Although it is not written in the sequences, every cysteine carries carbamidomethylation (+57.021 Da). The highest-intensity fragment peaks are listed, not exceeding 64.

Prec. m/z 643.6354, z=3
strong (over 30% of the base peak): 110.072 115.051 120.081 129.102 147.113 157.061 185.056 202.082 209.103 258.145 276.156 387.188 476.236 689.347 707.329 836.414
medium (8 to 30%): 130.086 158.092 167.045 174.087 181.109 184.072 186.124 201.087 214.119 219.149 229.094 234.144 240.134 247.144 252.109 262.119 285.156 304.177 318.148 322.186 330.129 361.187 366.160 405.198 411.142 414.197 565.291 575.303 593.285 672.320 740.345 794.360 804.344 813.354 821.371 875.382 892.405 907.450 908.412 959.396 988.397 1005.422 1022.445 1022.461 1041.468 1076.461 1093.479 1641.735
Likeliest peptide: SNPMHNLNNAFNVAEEK
Assignment confidence: 99%
Formula: C81H125N25O28S | Precursor mass error: -0.1 ppm | Cleavages seen: 11 of 16
What each peak is:
imm(H) 110.07
imm(F) 120.08
y1-18 129.10
y1-17 130.09
y1 147.11
a2 174.09
b2-18 184.07
b2-17 185.06
int NV-28 186.12
int AE 201.09
b2 202.08
int NV 214.12
int NN 229.09
int HN 252.11
y2-18 258.15
int FN 262.12
y2 276.16
int NVA 285.16
int AEE 330.13
int FNV 361.19
int PMH 366.16
y3-18 387.19
y3 405.20
int NVAE 414.20
y4 476.24
y5 575.30
int PMHNL 593.29
y6-17 672.32
y6 689.35
int PMHNLN 707.33
b7 794.36
y7 836.41
y8 907.45
b8 908.41
b9-17 1005.42
b9 1022.45
b10-17 1076.46
b10 1093.48

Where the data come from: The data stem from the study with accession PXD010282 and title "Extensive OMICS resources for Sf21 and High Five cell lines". Species in the dataset: Spodoptera frugiperda and Trichoplusia ni. Sample conditions: strain: Sf21; material: cells; extract: tryptic peptides, high pH reversed-phase prefractionated; method: MaxQuant Andromeda peak list, HCD FTMS. Cleaved with trypsin. Where isotope peaks gave a fragment's charge, it was converted to its singly charged m/z.